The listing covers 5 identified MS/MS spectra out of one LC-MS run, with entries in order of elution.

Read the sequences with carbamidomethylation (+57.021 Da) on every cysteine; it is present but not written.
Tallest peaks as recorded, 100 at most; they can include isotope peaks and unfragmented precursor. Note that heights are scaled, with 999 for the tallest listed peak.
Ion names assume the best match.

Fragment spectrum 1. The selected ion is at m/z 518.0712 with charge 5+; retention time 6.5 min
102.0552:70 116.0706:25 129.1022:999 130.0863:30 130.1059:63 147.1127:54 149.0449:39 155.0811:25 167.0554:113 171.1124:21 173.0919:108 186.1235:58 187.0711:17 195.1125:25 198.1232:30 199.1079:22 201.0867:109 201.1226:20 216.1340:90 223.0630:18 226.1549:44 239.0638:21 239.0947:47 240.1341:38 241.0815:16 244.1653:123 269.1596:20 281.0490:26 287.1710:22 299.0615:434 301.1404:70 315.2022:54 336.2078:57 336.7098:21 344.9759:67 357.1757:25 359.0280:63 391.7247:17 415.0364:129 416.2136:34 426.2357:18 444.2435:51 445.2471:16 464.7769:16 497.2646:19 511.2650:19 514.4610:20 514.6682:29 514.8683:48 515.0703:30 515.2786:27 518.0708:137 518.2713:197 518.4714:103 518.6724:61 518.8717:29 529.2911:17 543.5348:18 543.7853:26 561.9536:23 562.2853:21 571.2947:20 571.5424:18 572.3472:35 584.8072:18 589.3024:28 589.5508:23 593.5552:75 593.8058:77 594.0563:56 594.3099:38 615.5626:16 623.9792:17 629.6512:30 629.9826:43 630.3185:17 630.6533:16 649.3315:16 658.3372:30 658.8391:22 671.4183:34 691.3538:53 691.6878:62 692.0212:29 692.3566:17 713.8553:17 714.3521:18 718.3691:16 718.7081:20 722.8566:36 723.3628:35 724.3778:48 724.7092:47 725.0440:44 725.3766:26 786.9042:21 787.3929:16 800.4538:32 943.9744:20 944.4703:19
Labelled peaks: imm E 102.0552, y_1-H2O 129.1022, y_1-NH3 130.0863, y_1-H2O isotope 130.1059, y_1 147.1127, b_2-H2O 198.1232, b_2-NH3 199.1079, b_2 216.1340, y_2-H2O 226.1549, y_2 244.1653, b_3-H2O 269.1596, b_3 287.1710, y_3 315.2022, y_6++ 336.2078, y_6++ isotope 336.7098, int AEVG 357.1757, y_7-H2O++ 391.7247, b_4 416.2136, y_4-H2O 426.2357, y_4 444.2435, y_4 isotope 445.2471, y_8++ 464.7769, b_5-H2O 497.2646, precursor-H2O^5 514.4610, precursor-NH3^5 514.6682, precursor-NH3^5 isotope 514.8683, precursor-NH3^5 2nd isotope 515.0703, b_5 515.2786, precursor^5 518.0708, precursor^5 isotope 518.2713, precursor^5 2nd isotope 518.4714, precursor^5 3rd isotope 518.6724, y_9++ 529.2911, y_5 572.3472, y_10-H2O++ 584.8072, y_16+++ 629.6512, y_16+++ isotope 629.9826, y_16+++ 2nd isotope 630.3185, y_16+++ 3rd isotope 630.6533, y_11-H2O++ 649.3315, y_11++ 658.3372, y_11++ isotope 658.8391, y_6 671.4183, y_18+++ 691.3538, y_18+++ isotope 691.6878, y_18+++ 2nd isotope 692.0212, y_18+++ 3rd isotope 692.3566, y_12-H2O++ 713.8553, y_12-NH3++ 714.3521, y_12++ 722.8566, y_12++ isotope 723.3628, y_19+++ 724.3778, y_19+++ isotope 724.7092, y_19+++ 2nd isotope 725.0440, y_19+++ 3rd isotope 725.3766, y_13++ 786.9042, y_7 800.4538, y_16++ 943.9744, y_16++ isotope 944.4703
Call: SKAEVGKGEQKEEEEKEVKEAPK, firm

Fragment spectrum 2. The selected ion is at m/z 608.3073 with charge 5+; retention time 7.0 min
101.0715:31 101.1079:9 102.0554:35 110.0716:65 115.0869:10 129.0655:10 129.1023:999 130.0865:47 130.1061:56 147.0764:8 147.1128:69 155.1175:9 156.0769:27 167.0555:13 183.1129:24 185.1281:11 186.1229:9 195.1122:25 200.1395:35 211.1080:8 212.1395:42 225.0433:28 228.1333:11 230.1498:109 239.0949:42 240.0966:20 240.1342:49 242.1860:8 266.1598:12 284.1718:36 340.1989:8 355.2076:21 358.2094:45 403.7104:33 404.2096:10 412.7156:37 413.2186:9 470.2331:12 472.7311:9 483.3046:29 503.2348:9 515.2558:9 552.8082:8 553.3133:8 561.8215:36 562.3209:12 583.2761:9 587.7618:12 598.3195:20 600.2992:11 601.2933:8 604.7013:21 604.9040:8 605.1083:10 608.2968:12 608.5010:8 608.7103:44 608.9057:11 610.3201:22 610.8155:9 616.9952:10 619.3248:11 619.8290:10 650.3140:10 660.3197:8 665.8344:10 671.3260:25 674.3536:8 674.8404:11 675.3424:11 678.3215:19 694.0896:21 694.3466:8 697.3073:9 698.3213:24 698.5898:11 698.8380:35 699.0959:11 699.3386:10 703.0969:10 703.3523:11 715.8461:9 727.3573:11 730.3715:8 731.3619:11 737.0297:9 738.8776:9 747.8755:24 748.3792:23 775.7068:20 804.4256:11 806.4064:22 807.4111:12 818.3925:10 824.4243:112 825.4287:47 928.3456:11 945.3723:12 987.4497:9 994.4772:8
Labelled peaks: imm Q 101.0715, imm K 101.1079, imm E 102.0554, imm H 110.0716, y_1-H2O 129.1023, y_1-NH3 130.0865, y_1-H2O isotope 130.1061, y_1 147.1128, b_2-H2O 212.1395, b_2 230.1498, y_2-H2O 266.1598, y_2 284.1718, b_3-H2O 340.1989, y_3 355.2076, b_3 358.2094, y_7-H2O++ 403.7104, y_7-H2O++ isotope 404.2096, y_7++ 412.7156, y_7++ isotope 413.2186, b_8++ 472.7311, y_4 483.3046, b_13+++ 515.2558, y_10-H2O++ 552.8082, y_10-NH3++ 553.3133, y_10++ 561.8215, y_10++ isotope 562.3209, b_10++ 587.7618, y_5 598.3195, precursor-H2O^5 604.7013, precursor-NH3^5 604.9040, precursor-NH3^5 isotope 605.1083, y_11-H2O++ 610.3201, y_11++ 619.3248, y_11++ isotope 619.8290, y_12-H2O++ 674.3536, y_12-NH3++ 674.8404, y_12-NH3++ isotope 675.3424, int PEDKAH 678.3215, b_12++ 715.8461, y_19+++ 737.0297, y_13-H2O++ 738.8776, y_13++ 747.8755, y_13++ isotope 748.3792, y_14++ 804.4256, y_7-H2O 806.4064, y_7-H2O isotope 807.4111, y_7 824.4243, y_7 isotope 825.4287
Call: TKQVEKN[+0.9840]DDDQKIEQDGIKPEDKAHK, good or TKQVEKNDDDQ[+0.9840]KIEQDGIKPEDKAHK, speculative

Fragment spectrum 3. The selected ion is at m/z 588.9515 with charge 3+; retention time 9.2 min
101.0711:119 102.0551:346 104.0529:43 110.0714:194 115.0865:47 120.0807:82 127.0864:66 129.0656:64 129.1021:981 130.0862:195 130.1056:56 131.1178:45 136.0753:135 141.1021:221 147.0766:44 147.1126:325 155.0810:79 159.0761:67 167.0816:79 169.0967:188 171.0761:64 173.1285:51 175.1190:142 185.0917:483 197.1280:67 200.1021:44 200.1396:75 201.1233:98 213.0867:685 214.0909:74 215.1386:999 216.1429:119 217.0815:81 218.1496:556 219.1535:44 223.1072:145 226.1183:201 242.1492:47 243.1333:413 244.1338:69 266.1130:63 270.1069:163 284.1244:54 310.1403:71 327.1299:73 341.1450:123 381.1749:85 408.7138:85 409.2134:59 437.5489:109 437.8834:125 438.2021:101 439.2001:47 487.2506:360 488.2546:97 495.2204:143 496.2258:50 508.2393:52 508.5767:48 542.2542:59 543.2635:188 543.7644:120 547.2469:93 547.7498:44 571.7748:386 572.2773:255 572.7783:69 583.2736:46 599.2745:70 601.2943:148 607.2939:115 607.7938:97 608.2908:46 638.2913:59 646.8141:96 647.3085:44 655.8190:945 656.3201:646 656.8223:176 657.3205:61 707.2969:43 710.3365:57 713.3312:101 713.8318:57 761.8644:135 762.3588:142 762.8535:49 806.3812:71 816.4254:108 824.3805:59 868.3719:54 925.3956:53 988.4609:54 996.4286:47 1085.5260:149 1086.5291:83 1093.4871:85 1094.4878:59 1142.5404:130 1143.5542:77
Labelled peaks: int AG-CO 101.0711, imm E 102.0551, int GP-CO 127.0864, int AG 129.0656, y_1-H2O 129.1021, y_1-NH3 130.0862, y_1-H2O isotope 130.1056, int PA-CO 141.1021, y_1 147.1126, int GP 155.0810, int PA 169.0967, int PD-CO 185.0917, y_2-H2O 200.1396, y_2-NH3 201.1233, int PD 213.0867, int PD isotope 214.0909, a_2 215.1386, a_2 isotope 216.1429, y_2 218.1496, y_2 isotope 219.1535, int PAG 226.1183, b_2 243.1333, b_2 isotope 244.1338, int PGD 270.1069, int DPA 284.1244, int PDP 310.1403, int GPGD 327.1299, int DPAG 341.1450, int PDPA 381.1749, y_8++ 408.7138, y_8++ isotope 409.2134, y_5 487.2506, y_5 isotope 488.2546, int PAGPGD 495.2204, int PAGPGD isotope 496.2258, y_16+++ 508.2393, y_16+++ isotope 508.5767, y_11++ 543.2635, y_11++ isotope 543.7644, y_12++ 571.7748, y_12++ isotope 572.2773, y_12++ 2nd isotope 572.7783, precursor-NH3+++ 583.2736, int PGDSKN 599.2745, y_6 601.2943, y_13++ 607.2939, y_13++ isotope 607.7938, y_13++ 2nd isotope 608.2908, y_14-H2O++ 646.8141, y_14++ 655.8190, y_14++ isotope 656.3201, y_14++ 2nd isotope 656.8223, y_14++ 3rd isotope 657.3205, y_15++ 713.3312, y_15++ isotope 713.8318, y_16++ 761.8644, y_8 816.4254, y_10 988.4609, y_11 1085.5260, y_11 isotope 1086.5291, y_12 1142.5404
Call: LEPDPAGPGDSKNPGDAK, firm

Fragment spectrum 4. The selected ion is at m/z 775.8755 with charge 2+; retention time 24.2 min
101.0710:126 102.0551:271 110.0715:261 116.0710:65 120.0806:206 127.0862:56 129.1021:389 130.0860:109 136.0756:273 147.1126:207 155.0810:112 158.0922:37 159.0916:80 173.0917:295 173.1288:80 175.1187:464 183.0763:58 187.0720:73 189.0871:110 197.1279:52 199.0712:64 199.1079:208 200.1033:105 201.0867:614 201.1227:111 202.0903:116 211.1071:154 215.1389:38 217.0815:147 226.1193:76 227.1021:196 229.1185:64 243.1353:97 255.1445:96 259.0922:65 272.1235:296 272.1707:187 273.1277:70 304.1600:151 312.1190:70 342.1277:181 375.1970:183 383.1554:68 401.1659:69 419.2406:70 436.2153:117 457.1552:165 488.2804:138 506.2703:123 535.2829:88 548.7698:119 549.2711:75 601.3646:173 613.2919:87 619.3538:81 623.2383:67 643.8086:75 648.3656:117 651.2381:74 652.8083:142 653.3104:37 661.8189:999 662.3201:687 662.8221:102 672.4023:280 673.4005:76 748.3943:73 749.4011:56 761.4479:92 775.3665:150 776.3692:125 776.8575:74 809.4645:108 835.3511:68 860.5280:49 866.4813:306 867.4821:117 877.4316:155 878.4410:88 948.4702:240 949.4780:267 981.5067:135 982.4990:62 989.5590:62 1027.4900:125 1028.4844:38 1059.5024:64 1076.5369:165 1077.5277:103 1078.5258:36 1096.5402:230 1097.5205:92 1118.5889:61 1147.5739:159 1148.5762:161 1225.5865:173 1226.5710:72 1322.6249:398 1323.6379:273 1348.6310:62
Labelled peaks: a_1 102.0551, imm H 110.0715, y_1-NH3 158.0922, y_1 175.1187, a_2 201.1227, b_2-H2O 211.1071, b_2 229.1185, y_2 304.1600, int PED 342.1277, y_3 375.1970, int PEDD 457.1552, y_4 488.2804, y_10++ 548.7698, y_10++ isotope 549.2711, y_5 601.3646, y_11++ 613.2919, int PEDDGH 651.2381, y_12-H2O++ 652.8083, y_12-H2O++ isotope 653.3104, y_12++ 661.8189, y_12++ isotope 662.3201, y_12++ 2nd isotope 662.8221, y_6 672.4023, y_6 isotope 673.4005, y_7 809.4645, y_8 866.4813, y_8 isotope 867.4821, y_9 981.5067, y_10 1096.5402, y_11 1225.5865, y_12 1322.6249, y_12 isotope 1323.6379
Call: [+42.0106]-SVPEDDGHALLAER, firm

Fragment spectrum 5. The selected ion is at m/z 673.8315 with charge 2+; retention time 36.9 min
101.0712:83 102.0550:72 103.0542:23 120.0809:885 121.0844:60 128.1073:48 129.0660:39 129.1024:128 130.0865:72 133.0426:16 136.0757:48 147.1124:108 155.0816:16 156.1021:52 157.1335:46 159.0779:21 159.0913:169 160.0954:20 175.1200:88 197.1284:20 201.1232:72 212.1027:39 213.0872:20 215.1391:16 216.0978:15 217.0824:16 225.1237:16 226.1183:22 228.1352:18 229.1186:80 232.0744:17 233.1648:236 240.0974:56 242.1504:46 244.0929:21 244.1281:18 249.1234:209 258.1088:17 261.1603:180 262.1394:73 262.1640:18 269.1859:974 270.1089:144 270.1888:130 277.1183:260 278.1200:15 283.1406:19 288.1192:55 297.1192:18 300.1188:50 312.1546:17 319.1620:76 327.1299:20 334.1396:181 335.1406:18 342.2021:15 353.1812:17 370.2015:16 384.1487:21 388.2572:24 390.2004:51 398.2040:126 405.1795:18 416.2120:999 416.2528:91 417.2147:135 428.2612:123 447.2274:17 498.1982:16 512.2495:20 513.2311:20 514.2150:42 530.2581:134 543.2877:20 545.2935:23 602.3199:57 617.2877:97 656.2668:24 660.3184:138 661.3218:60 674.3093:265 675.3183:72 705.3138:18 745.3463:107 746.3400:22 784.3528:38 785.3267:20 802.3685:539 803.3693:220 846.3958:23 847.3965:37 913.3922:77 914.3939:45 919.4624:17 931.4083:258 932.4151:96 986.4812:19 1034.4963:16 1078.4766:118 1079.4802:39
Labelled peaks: int GA-CO 101.0712, imm E 102.0550, imm F 120.0809, imm F isotope 121.0844, a_1 128.1073, int GA 129.0660, y_1-H2O 129.1024, y_1-NH3 130.0865, y_1 147.1124, int PG 155.0816, b_1 156.1021, int NP 212.1027, int AGS 216.0978, int LF-CO 233.1648, int EGA-H2O 240.0974, y_2-H2O 244.1281, int FE-CO 249.1234, int EGA 258.1088, int LF 261.1603, y_2 262.1394, int LF isotope 262.1640, b_2 269.1859, int PGD 270.1089, b_2 isotope 270.1888, int FE 277.1183, int FE isotope 278.1200, y_3 319.1620, int FEG 334.1396, int FEG isotope 335.1406, int NPGD 384.1487, a_3 388.2572, int LFE 390.2004, y_4-H2O 398.2040, int FEGA 405.1795, y_4 416.2120, b_3 416.2528, y_4 isotope 417.2147, y_5-H2O 512.2495, y_5-NH3 513.2311, y_5 530.2581, b_4 545.2935, b_5 602.3199, y_6 617.2877, y_8 745.3463, y_9-H2O 784.3528, y_9 802.3685, y_9 isotope 803.3693, y_10-H2O 913.3922, y_10-H2O isotope 914.3939, y_10 931.4083, y_10 isotope 932.4151, y_11 1078.4766, y_11 isotope 1079.4802
Call: [+42.0106]-LLFEGAGSNPGDK, firm

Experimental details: Sample origin: Homo sapiens. The sample: run type: fraction series; material: post-mortem brain tissue; clinical group: dementia; fraction: ERLIC fraction 12. The digesting enzyme was trypsin. The method of fragmentation was HCD.